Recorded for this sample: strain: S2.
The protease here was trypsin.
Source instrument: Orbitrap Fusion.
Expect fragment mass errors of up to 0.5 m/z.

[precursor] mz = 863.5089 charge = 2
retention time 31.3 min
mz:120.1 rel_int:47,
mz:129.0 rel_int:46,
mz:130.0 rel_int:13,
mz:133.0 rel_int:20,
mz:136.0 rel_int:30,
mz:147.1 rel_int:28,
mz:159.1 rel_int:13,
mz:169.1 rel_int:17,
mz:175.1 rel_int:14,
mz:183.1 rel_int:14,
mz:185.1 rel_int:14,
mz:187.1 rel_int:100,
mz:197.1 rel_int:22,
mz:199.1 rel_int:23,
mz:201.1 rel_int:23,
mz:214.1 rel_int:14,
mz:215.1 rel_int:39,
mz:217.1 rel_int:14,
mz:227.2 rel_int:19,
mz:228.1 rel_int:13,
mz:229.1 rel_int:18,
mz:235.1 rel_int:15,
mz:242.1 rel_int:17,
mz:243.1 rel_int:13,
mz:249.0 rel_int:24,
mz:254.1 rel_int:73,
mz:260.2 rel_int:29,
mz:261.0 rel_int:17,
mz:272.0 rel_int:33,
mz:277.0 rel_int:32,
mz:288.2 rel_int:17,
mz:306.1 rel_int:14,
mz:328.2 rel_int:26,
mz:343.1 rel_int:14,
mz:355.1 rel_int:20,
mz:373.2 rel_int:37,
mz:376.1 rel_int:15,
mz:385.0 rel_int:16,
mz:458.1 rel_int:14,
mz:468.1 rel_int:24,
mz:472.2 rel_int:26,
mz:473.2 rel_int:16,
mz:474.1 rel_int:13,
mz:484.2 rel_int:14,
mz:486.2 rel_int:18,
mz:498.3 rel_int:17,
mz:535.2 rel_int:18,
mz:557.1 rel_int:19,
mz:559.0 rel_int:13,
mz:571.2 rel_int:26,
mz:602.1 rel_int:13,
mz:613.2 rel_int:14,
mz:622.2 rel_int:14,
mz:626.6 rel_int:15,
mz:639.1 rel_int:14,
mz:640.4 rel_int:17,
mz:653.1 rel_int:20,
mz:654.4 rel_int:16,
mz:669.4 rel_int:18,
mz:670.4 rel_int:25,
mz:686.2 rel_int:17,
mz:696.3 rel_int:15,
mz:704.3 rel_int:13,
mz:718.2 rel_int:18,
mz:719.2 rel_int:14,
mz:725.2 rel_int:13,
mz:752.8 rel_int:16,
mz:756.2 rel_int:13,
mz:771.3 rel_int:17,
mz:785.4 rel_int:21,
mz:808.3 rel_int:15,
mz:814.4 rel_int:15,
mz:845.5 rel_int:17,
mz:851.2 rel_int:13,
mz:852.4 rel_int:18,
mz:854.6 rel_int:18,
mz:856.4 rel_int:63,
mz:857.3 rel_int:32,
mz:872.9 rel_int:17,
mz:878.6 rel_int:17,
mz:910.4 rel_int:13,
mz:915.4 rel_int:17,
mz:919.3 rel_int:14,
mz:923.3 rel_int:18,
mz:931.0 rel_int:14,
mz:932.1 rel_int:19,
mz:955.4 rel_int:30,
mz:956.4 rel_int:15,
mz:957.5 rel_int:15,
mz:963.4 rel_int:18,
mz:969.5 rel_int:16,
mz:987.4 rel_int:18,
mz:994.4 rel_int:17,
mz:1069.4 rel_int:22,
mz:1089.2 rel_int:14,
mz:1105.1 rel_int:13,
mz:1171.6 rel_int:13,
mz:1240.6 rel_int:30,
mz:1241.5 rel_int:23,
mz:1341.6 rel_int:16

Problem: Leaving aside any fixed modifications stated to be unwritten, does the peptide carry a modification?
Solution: No.

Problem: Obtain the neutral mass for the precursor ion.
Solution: The value is 1725.003 Da, the product of (m/z − 1.00728) and 2.

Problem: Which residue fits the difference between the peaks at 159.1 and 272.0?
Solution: That is a gap of 112.9, so it matches leucine or isoleucine (L/I) (residue mass 113.1).

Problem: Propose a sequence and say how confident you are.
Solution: {"GTILTGNNVADVVVILK": "secure"}

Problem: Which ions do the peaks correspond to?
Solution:
254.1 → b3-H2O
856.4 → y8
129.0 → y1-H2O
373.2 → y3
272.0 → b3
857.3 → y8 iso1
955.4 → y9
1240.6 → y12
260.2 → y2
147.1 → y1
571.2 → y5
472.2 → y4
670.4 → y6
468.1 → b5-H2O
1241.5 → y12 iso1
1069.4 → y10
785.4 → y7
923.3 → b10-H2O
854.6 → precursor-H2O(2+)
535.2 → y10(2+)
486.2 → b5
852.4 → b9-H2O
771.3 → b8
385.0 → b4
1341.6 → y13
956.4 → y9 iso1
639.1 → b7-H2O
458.1 → a5
159.1 → b2

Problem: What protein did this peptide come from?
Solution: Interleukin enhancer-binding factor 2 homolog (CG5641, Q9VG73, Drosophila melanogaster), residues 112 to 128.

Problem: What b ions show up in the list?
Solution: b2, b3, b4, b5 and b8.